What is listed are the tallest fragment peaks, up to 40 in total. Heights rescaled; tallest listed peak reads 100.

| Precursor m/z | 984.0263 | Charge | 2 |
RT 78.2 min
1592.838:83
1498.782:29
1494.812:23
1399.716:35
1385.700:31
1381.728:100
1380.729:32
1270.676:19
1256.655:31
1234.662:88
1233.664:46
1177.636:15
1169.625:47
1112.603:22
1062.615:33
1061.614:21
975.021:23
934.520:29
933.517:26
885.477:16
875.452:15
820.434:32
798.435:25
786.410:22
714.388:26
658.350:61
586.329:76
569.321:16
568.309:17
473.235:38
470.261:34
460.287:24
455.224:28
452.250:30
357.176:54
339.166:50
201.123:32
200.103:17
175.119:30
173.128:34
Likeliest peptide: EVQLVE(cam)TGGGLIQPGGSLR
Conf.: 0.35
Close rivals: something unlisted (confidence 0.65)
Peaks accounted for:
y1	175.119
a2	201.123
b3-H2O	339.166
b3	357.176
b4-H2O	452.250
b4	470.261
y6	586.329
y7	714.388
precursor-H2O++	975.021
y14-H2O	1380.729
b13	1381.728
b16	1592.838

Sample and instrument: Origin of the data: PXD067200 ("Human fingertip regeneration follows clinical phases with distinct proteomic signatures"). The biological source of the sample is Homo sapiens. Sample conditions: material: wound fluid; clinical group: fingertip amputation wound; treatment: silicone finger cap. Proteins were digested with trypsin. Note that the instrument was Q Exactive HF.